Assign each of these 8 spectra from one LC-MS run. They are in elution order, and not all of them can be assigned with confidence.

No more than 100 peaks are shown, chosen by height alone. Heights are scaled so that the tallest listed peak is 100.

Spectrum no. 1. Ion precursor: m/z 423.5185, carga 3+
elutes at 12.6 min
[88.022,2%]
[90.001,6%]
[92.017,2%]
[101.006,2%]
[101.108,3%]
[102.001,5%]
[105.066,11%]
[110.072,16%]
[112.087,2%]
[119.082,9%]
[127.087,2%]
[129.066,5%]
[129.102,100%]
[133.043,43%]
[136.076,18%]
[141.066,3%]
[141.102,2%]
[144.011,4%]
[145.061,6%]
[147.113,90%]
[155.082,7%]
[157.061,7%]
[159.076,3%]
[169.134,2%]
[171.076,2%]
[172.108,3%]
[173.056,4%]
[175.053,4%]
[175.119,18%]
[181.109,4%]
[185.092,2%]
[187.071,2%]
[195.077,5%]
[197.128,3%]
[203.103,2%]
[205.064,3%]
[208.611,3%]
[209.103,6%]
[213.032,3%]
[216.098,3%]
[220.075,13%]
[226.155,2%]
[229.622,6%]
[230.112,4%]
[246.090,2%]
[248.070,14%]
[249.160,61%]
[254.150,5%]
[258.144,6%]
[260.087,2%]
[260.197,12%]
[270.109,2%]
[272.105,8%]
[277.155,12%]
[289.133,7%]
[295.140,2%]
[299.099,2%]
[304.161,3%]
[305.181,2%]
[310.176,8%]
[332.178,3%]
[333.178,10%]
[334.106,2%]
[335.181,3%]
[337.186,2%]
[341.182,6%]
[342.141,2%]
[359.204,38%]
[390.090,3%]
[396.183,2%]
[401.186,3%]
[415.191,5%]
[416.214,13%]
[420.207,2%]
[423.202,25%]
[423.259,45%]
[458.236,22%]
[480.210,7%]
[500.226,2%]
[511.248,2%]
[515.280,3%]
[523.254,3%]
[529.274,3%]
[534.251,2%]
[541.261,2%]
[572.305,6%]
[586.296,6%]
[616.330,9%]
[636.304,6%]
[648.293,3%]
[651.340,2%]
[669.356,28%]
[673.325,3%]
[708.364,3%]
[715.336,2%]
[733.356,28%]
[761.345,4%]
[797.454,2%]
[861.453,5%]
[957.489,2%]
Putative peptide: C(cam)SC(cam)KPGVM(ox)GEK (confidence 99%)
Fragment matches: 101.108 (K immonium); 129.102 (y1-H2O); 133.043 (a1); 147.113 (y1); 220.075 (a2); 248.070 (b2); 254.150 (PGV internal); 258.144 (y2-H2O); 260.087 (b4-NH3^2); 333.178 (y3); 334.106 (M(ox)GE internal); 390.090 (b3-H2O); 401.186 (PGVM(ox) internal); 416.214 (y4-CH4SO); 480.210 (y4); 511.248 (y9^2); 515.280 (y5-CH4SO); 572.305 (y6-CH4SO); 636.304 (y6); 669.356 (y7-CH4SO); 733.356 (y7); 797.454 (y8-CH4SO); 861.453 (y8); 957.489 (y9-CH4SO)

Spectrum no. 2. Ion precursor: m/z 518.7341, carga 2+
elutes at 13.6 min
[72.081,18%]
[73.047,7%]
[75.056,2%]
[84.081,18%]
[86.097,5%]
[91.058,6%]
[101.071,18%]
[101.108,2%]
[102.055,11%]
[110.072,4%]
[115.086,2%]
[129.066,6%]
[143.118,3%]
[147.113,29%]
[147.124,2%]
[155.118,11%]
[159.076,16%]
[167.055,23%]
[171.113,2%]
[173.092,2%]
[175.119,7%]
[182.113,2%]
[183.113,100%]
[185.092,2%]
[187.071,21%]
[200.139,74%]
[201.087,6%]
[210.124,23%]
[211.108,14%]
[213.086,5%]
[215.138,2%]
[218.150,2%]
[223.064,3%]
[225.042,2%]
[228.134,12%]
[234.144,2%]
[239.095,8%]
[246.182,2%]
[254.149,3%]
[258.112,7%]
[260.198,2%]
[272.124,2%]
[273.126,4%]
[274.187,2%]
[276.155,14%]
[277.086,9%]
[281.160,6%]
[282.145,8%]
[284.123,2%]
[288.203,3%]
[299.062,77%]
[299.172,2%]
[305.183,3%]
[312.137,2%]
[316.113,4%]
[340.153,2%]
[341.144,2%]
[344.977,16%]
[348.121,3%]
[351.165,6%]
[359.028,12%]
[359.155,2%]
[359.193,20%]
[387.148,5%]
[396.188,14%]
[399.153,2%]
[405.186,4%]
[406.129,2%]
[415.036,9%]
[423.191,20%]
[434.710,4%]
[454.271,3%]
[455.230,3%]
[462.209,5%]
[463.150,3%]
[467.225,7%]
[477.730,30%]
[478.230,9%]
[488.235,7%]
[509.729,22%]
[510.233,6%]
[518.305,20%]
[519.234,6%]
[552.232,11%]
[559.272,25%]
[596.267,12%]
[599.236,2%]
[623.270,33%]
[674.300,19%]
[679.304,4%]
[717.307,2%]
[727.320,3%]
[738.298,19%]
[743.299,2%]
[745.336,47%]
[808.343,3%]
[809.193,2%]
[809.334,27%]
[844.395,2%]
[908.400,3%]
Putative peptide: QVADAEM(ox)EK (confidence 99%)
Fragment matches: 72.081 (V immonium); 84.081 (K-NH3 immonium); 101.071 (a1); 101.108 (K immonium); 102.055 (E immonium); 147.113 (y1); 200.139 (a2); 210.124 (b2-H2O); 211.108 (b2-NH3); 228.134 (b2); 276.155 (y2); 281.160 (b3-H2O); 282.145 (b3-NH3); 299.172 (b3); 312.137 (y5^2); 316.113 (DAE internal); 348.121 (AEM(ox) internal); 359.193 (y3-CH4SO); 387.148 (ADAE internal); 396.188 (b4-H2O); 406.129 (EM(ox)E internal); 423.191 (y3); 463.150 (DAEM(ox) internal); 467.225 (b5-H2O); 488.235 (y4-CH4SO); 509.729 (p-H2O^2); 510.233 (p-H2O^2 13C); 552.232 (y4); 559.272 (y5-CH4SO); 596.267 (b6-H2O); 623.270 (y5); 674.300 (y6-CH4SO); 738.298 (y6); 743.299 (b7-H2O); 745.336 (y7-CH4SO); 809.334 (y7); 908.400 (y8)

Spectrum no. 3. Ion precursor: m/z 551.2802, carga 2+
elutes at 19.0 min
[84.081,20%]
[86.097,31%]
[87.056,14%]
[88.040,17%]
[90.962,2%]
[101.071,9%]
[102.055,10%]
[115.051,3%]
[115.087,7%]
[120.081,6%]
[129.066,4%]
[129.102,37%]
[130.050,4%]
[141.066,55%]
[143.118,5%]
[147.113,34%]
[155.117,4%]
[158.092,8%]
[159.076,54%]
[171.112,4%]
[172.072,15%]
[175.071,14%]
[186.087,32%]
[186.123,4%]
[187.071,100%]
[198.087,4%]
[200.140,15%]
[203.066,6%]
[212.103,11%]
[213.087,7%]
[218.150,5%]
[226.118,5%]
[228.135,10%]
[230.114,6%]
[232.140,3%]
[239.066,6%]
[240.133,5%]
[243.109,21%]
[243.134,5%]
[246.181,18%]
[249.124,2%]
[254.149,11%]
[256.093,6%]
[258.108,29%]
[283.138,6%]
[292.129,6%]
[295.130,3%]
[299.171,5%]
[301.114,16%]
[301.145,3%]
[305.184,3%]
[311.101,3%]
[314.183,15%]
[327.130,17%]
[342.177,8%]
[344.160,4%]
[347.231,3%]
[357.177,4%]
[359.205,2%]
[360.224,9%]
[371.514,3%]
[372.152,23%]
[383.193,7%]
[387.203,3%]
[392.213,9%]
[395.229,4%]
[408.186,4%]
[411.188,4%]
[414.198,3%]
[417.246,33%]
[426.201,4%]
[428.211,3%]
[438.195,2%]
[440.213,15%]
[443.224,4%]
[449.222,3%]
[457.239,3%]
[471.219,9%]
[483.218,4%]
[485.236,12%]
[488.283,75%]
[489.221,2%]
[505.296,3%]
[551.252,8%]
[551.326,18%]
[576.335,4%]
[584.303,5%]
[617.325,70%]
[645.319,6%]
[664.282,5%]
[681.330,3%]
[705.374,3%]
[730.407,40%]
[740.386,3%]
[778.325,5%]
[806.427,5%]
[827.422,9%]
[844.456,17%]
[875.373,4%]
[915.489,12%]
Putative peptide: QENIDIDVR (confidence 75%)
Fragment matches: 86.097 (L/I immonium); 87.056 (N immonium); 88.040 (D immonium); 101.071 (a1); 102.055 (E immonium); 158.092 (y1-NH3); 230.114 (a2); 258.108 (b2); 344.160 (a3); 357.177 (ENI internal); 372.152 (b3); 457.239 (a4); 485.236 (b4); 617.325 (y5); 730.407 (y6); 827.422 (y7-NH3); 844.456 (y7)
Further peaks fit a co-eluting peptide: DSQEEEKTEALSSAK/3 at m/z 551.26, with 147.113 (y1); 203.066 (b2); 218.150 (y2); 305.184 (y3); 392.213 (y4); 505.296 (y5); 576.335 (y6); 705.374 (y7); 806.427 (y8)

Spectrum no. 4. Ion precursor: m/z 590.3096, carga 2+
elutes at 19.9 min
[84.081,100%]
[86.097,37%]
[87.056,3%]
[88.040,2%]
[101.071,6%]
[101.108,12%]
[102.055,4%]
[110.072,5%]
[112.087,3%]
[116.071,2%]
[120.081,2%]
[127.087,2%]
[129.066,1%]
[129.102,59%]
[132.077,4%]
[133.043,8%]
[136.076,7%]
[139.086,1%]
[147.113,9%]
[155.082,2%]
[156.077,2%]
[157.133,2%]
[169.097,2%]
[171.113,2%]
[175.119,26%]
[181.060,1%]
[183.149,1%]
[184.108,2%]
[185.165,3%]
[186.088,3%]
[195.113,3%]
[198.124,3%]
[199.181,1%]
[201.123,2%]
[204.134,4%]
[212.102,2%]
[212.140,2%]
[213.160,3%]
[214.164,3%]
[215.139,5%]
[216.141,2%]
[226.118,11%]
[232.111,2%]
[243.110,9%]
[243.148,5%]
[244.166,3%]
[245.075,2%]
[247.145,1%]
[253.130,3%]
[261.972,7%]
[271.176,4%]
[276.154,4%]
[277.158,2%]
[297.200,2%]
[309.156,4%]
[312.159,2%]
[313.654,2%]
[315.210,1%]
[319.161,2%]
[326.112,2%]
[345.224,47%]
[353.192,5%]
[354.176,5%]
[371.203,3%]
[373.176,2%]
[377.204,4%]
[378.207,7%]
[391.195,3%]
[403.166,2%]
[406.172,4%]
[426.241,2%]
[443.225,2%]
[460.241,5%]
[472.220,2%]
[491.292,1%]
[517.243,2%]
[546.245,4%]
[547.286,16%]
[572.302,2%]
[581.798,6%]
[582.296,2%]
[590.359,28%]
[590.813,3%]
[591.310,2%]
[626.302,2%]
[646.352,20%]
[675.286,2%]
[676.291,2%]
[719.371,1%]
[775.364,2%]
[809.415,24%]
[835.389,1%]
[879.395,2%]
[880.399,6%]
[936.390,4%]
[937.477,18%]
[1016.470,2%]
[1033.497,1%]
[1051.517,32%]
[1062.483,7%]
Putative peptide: KNQYVSDGLR (confidence 99%)
Fragment matches: 84.081 (K-NH3 immonium); 86.097 (L/I immonium); 87.056 (N immonium); 88.040 (D immonium); 101.071 (Q immonium); 101.108 (a1); 112.087 (R-NH3 immonium); 136.076 (Y immonium); 171.113 (GL internal); 175.119 (y1); 226.118 (b2-NH3); 243.110 (NQ internal); 243.148 (b2); 271.176 (y2-NH3); 345.224 (y3); 353.192 (b3-H2O); 354.176 (b3-NH3); 371.203 (b3); 391.195 (QYV internal); 406.172 (NQY internal); 443.225 (y4-NH3); 517.243 (b4-NH3); 547.286 (y5); 581.798 (p-NH3^2); 582.296 (p-NH3^2 13C); 646.352 (y6); 809.415 (y7); 835.389 (b7); 937.477 (y8); 1033.497 (y9-H2O); 1051.517 (y9)

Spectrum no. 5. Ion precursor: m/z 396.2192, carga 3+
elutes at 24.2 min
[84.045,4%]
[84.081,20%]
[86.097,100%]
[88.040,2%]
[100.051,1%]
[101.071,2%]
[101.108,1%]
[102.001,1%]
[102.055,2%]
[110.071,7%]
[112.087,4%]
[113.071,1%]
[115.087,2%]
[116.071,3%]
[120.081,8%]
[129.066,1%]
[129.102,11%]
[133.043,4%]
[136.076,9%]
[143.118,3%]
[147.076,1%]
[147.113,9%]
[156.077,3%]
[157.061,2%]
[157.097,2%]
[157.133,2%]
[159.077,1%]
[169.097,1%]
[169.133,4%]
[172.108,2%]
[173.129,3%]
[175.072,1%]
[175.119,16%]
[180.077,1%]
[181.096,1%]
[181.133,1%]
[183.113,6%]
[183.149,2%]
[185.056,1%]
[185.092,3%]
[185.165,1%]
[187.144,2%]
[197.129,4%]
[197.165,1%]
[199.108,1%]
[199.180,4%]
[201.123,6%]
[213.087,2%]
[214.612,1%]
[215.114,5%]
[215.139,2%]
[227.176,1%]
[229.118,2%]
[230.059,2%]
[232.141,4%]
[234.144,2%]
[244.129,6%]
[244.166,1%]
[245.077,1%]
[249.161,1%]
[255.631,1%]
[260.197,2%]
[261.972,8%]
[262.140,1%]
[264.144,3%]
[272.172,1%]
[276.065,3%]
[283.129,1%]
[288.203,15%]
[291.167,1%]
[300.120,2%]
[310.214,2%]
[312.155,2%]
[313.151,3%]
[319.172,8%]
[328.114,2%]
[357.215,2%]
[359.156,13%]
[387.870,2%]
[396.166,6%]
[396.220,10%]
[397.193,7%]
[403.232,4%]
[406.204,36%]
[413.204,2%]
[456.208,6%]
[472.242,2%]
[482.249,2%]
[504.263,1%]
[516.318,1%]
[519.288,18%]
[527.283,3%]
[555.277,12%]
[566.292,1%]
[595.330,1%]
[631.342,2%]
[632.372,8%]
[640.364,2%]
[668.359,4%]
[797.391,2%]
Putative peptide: KDDPVLLSSGR (confidence 99%)
Fragment matches: 84.081 (K-NH3 immonium); 86.097 (L/I immonium); 88.040 (D immonium); 101.108 (a1); 112.087 (R-NH3 immonium); 147.076 (SS-CO internal); 157.061 (SS-H2O internal); 169.133 (PV-CO internal); 173.129 (LS-CO internal); 175.072 (SS internal); 175.119 (y1); 183.113 (LS-H2O internal); 185.092 (DP-CO internal); 197.129 (PV internal); 199.180 (LL-CO internal); 201.123 (LS internal); 213.087 (DP internal); 215.114 (y2-NH3); 227.176 (LL internal); 232.141 (y2); 244.129 (b2); 310.214 (PVL internal); 312.155 (DPV internal); 319.172 (y3); 328.114 (DDP internal); 357.215 (y7-H2O^2); 359.156 (b3); 396.220 (p^3); 406.204 (y4); 456.208 (b4); 519.288 (y5); 527.283 (a5); 555.277 (b5); 632.372 (y6); 640.364 (a6); 668.359 (b6)

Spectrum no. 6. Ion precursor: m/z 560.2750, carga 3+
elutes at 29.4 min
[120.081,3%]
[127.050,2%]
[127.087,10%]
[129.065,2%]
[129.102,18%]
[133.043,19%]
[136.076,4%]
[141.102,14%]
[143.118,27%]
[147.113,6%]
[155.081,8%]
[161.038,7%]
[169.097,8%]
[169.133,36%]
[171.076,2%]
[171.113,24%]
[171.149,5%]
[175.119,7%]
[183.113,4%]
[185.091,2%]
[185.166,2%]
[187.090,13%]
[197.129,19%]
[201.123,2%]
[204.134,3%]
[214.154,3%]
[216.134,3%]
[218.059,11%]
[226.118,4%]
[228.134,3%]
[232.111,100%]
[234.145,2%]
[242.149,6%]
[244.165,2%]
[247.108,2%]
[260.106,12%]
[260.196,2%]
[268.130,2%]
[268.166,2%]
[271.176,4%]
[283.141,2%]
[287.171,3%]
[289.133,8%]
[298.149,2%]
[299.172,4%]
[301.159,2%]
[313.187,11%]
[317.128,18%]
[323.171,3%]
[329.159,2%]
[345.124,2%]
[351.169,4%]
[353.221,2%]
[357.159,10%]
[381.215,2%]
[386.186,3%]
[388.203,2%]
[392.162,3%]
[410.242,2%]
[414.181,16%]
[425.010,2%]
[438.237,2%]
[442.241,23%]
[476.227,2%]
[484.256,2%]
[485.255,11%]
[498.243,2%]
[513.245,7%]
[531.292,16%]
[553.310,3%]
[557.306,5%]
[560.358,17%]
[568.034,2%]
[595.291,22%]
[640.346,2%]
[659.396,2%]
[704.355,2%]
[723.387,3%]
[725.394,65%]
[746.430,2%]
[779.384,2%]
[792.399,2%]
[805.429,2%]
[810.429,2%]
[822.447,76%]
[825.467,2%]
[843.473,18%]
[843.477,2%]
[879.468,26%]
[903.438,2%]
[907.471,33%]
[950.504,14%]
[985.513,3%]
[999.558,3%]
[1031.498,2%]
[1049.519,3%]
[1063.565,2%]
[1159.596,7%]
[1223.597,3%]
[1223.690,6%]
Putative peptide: C(cam)VPVC(cam)GVPSKPFM(ox)GK (confidence 99%)
Fragment matches: 120.081 (F immonium); 129.102 (y1-H2O); 133.043 (a1); 147.113 (y1); 204.134 (y2); 232.111 (a2); 260.106 (b2); 287.171 (y3-CH4SO); 298.149 (y5^2); 313.187 (PSK internal); 317.128 (VC(cam)G internal); 351.169 (y3); 357.159 (b3); 392.162 (PFM(ox) internal); 410.242 (PSKP internal); 414.181 (PVC(cam)G internal); 498.243 (y4); 513.245 (PVC(cam)GV internal); 531.292 (y5-CH4SO); 557.306 (PSKPF internal); 595.291 (y5); 723.387 (y6); 843.473 (y8-CH4SO); 907.471 (y8); 999.558 (y10-CH4SO); 1063.565 (y10); 1159.596 (y11-CH4SO); 1223.597 (y11)

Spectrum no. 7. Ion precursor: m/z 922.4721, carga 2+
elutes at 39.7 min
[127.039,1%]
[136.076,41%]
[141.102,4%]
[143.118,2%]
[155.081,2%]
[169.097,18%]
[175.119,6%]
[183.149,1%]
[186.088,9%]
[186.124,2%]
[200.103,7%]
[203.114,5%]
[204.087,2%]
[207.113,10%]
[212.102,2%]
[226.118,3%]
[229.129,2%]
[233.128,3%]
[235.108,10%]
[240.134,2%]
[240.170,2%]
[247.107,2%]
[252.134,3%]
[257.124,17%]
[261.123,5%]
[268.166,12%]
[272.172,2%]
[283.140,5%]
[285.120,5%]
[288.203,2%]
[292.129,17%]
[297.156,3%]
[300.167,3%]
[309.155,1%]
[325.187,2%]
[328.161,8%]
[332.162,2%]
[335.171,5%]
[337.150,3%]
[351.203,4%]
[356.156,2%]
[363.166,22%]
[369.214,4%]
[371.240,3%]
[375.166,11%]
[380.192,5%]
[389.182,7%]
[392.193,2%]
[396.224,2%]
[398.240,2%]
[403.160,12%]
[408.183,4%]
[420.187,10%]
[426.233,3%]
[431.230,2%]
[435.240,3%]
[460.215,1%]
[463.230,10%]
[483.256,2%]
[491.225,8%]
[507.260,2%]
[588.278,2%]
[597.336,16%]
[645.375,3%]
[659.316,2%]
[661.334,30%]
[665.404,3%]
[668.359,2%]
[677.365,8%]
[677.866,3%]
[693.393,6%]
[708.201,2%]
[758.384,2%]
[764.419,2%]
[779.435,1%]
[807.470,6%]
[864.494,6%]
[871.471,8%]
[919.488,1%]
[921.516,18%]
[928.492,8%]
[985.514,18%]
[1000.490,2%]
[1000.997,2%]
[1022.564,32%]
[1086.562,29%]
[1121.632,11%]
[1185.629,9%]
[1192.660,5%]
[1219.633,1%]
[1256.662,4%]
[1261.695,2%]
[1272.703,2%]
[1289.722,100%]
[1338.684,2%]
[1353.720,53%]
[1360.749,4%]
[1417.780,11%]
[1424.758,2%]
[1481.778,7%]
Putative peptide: YAQGAPAVTGGPIPEM(ox)LR (confidence 99%)
Fragment matches: 136.076 (Y immonium); 141.102 (AP-CO internal); 155.081 (GP internal); 169.097 (AP internal); 175.119 (y1); 186.088 (QG internal); 200.103 (AQ internal); 207.113 (a2); 212.102 (GGP internal); 226.118 (GAP internal); 235.108 (b2); 240.134 (APA internal); 257.124 (AQG internal); 268.166 (PAV internal); 288.203 (y2); 297.156 (GAPA internal); 325.187 (GGPI internal); 328.161 (AQGA internal); 335.171 (a3); 363.166 (b3); 369.214 (PAVT internal); 371.240 (y3-CH4SO); 392.193 (a4); 403.160 (b4-NH3); 420.187 (b4); 426.233 (PAVTG internal); 435.240 (y3); 463.230 (a5); 483.256 (PAVTGG internal); 491.225 (b5); 588.278 (b6); 597.336 (y5-CH4SO); 659.316 (b7); 661.334 (y5); 668.359 (y13-H2O^2); 677.365 (y13^2); 677.866 (y13^2 13C); 758.384 (b8); 807.470 (y7-CH4SO); 864.494 (y8-CH4SO); 871.471 (y7); 921.516 (y9-CH4SO); 928.492 (y8); 985.514 (y9); 1022.564 (y10-CH4SO); 1086.562 (y10); 1121.632 (y11-CH4SO); 1185.629 (y11); 1256.662 (y12); 1289.722 (y13-CH4SO); 1353.720 (y13); 1417.780 (y15-CH4SO); 1424.758 (y14); 1481.778 (y15)

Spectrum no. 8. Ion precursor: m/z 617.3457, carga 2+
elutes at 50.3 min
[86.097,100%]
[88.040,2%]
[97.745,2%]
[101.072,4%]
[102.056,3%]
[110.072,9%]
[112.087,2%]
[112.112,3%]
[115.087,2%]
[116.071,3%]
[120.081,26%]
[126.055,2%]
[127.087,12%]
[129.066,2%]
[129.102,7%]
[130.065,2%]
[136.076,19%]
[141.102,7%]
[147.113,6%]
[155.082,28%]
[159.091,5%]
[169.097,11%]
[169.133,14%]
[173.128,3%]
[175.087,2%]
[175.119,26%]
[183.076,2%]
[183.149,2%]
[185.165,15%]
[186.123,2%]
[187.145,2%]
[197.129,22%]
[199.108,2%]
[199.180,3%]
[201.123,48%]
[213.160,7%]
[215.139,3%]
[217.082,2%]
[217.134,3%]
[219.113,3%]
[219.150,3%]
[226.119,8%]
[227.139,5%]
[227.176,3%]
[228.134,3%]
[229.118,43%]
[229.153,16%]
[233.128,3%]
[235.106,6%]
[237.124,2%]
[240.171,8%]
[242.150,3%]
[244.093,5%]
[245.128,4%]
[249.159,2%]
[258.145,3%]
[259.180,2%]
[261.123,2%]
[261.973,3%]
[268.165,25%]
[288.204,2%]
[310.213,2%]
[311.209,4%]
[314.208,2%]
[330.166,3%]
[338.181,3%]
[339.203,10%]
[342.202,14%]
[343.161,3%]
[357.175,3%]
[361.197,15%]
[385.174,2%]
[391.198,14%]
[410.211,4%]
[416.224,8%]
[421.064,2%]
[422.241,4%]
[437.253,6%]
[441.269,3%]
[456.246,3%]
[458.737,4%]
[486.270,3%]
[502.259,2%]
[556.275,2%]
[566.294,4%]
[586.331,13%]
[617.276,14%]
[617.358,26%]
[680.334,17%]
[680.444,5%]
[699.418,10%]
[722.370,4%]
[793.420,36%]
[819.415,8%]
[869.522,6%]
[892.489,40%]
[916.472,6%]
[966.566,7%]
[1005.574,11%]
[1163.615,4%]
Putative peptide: DLIVLNEVYR (confidence 99%)
Fragment matches: 86.097 (L/I immonium); 88.040 (a1); 102.056 (E immonium); 112.087 (R-NH3 immonium); 136.076 (Y immonium); 175.119 (y1); 185.165 (IV-CO internal); 199.180 (LI-CO internal); 201.123 (a2); 213.160 (IV internal); 227.176 (LI internal); 228.134 (LN internal); 229.118 (b2); 244.093 (NE internal); 314.208 (a3); 338.181 (y2); 342.202 (b3); 343.161 (NEV internal); 357.175 (LNE internal); 437.253 (y3); 441.269 (b4); 456.246 (VLNE internal); 566.294 (y4); 680.334 (y5); 793.420 (y6); 892.489 (y7); 1005.574 (y8)

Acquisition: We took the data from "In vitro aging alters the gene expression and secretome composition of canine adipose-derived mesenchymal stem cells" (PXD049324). Sample organism: Canis lupus familiaris. Recorded for this sample: strain: adipose-derived mesenchymal stem cells; material: secretome (conditioned culture medium); health: healthy donor; medium: serum-free DMEM low glucose, 48 h; extract: TCA/deoxycholate protein precipitation, trypsin digest. Enzymatic digestion was performed using trypsin. Data were collected on Q Exactive Plus.